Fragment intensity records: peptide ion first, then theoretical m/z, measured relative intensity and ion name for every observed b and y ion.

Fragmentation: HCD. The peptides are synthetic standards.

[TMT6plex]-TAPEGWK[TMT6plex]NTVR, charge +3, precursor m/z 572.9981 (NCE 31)
(175.119,100) <y1>
(274.187,9) <y2>
(331.218,44) <b1>
(375.235,6) <y3>
(402.255,73) <b2>
(423.772,4) <y5++>
(489.278,8) <y4>
(499.308,1) <b3>
(516.811,4) <y6++>
(545.322,58) <y7++>

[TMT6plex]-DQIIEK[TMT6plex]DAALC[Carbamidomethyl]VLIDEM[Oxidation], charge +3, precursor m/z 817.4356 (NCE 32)
(166.053,70) <y1>
(295.096,15) <y2>
(345.197,5) <b1>
(410.123,27) <y3>
(523.207,12) <y4>
(593.366,9) <b6++>
(650.879,34) <b7++>
(686.398,20) <b8++>
(721.916,35) <b9++>
(778.458,50) <b10++>
(828.466,8) <b5>
(858.474,95) <b11++>
(908.008,100) <b12++>
(964.550,76) <b13++>
(1021.092,11) <b14++>
(1078.605,25) <b15++>
(1143.127,8) <b16++>

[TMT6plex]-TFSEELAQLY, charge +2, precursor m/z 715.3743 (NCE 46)
(182.081,6) <y1>
(295.165,2) <y2>
(331.218,12) <b1>
(478.286,13) <b2>
(565.318,18) <b3>
(694.361,54) <b4>
(823.404,100) <b5>
(936.488,17) <b6>
(1007.525,5) <b7>

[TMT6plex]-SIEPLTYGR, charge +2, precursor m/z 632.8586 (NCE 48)
(175.119,54) <y1>
(232.140,17) <y2>
(317.202,87) <b1>
(395.204,14) <y3>
(430.286,48) <b2>
(496.251,8) <y4>
(559.329,100) <b3>
(609.336,3) <y5>
(656.382,14) <b4>
(706.388,34) <y6>
(769.466,9) <b5>
(835.431,2) <y7>
(870.513,1) <b6>
(948.515,2) <y8>

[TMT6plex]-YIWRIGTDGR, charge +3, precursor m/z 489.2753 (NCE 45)
(175.119,20) <y1>
(232.140,100) <y2>
(347.167,5) <y3>
(393.234,55) <b1>
(424.753,4) <b4++>
(448.215,3) <y4>
(480.754,1) <y8++>
(505.237,21) <y5>
(506.318,35) <b2>
(509.805,1) <b6++>
(537.296,2) <y9++>
(617.843,4) <b8++>
(618.321,16) <y6>
(646.353,1) <b9++>
(692.397,8) <b3>

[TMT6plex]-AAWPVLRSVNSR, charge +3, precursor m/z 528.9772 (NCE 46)
(159.092,91) <imm(W)>
(175.119,41) <y1>
(262.151,7) <y2>
(301.207,38) <b1>
(359.701,2) <y6++>
(372.244,100) <b2>
(376.194,7) <y3>
(416.243,8) <y7++>
(475.262,9) <y4>
(512.319,7) <b7++>
(514.304,13) <y9++>
(555.835,3) <b8++>
(558.324,99) <b3>
(562.294,29) <y5>
(605.369,1) <b9++>
(607.344,4) <y10++>
(642.862,4) <y11++>
(655.377,5) <b4>
(662.390,4) <b10++>
(705.906,3) <b11++>
(754.445,13) <b5>
(831.480,1) <y7>
(867.529,3) <b6>
(930.548,1) <y8>
(1027.601,5) <y9>

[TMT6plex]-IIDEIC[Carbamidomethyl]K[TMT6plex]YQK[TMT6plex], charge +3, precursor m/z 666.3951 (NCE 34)
(343.254,79) <b1>
(376.276,43) <y1>
(456.338,27) <b2>
(504.334,23) <y2>
(512.831,15) <y4++>
(571.365,78) <b3>
(592.847,29) <y5++>
(649.389,43) <y6++>
(667.398,46) <y3>
(700.408,29) <b4>
(713.910,100) <y7++>
(747.426,15) <b8++>
(771.424,27) <y8++>
(811.455,16) <b9++>
(813.492,11) <b5>
(827.966,63) <y9++>
(973.523,3) <b6>
(1024.656,2) <y4>
(1184.686,3) <y5>

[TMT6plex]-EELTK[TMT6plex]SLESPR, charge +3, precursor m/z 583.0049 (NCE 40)
(175.119,59) <y1>
(272.172,35) <y2>
(359.213,100) <b1>
(488.255,56) <b2>
(523.314,7) <y7++>
(530.326,35) <b5++>
(573.838,66) <y8++>
(601.339,32) <b3>
(630.384,54) <b7++>
(688.362,20) <y6>
(694.901,85) <y10++>
(702.387,15) <b4>
(738.422,22) <b9++>
(786.948,25) <b10++>
(1045.620,3) <y7>
(1146.677,4) <b6>
(1259.761,2) <b7>
(1388.795,2) <y10>